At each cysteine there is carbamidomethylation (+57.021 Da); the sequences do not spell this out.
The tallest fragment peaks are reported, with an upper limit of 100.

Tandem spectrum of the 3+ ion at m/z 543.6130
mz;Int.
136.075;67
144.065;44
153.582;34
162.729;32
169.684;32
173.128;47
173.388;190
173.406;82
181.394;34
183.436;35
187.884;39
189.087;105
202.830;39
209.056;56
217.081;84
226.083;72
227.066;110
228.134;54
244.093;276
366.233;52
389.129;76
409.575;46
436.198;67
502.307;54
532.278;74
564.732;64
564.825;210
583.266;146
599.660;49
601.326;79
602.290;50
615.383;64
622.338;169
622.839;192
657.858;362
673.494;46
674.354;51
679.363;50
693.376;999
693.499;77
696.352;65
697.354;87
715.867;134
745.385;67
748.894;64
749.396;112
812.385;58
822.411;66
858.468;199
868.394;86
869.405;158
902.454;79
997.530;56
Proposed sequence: DQAAN(deam)ERLDILNQK, good
Modified residues: deamidation on N5
Formula: C67H113N21O26
Calculated mass: 1627.8166 Da
Error: +0.4 ppm
Bonds covered: 5 of 13
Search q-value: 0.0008
Protein match: Fumarate reductase iron-sulfur subunit (sdhB, A0A0D8FTF3)
Taxon: Ferrimicrobium acidiphilum
Measured neutral mass: 1627.817 Da
Peak identities: b(2)-H2O = 226.083, b(2)-NH3 = 227.066, LN internal = 228.134, b(2) = 244.093, y(9)^2+ = 564.825, y(5) = 615.383, y(10)^2+ = 622.338, y(10)^2+ isotope = 622.839, y(11)^2+ = 657.858, y(12)^2+ = 693.376, y(13)-NH3^2+ = 748.894, y(13)-NH3^2+ isotope = 749.396

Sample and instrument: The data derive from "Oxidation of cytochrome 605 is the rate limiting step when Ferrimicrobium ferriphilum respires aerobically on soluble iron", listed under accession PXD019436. Organism(s): Ferrimicrobium acidiphilum DSM 19497. Conditions of this sample: run type: fraction series; strain: DSM 19497; material: cells; fraction: basic reverse phase fraction 05. Protease used: trypsin. The peptide ions were fragmented by HCD; the mass spectrometer was Orbitrap Fusion.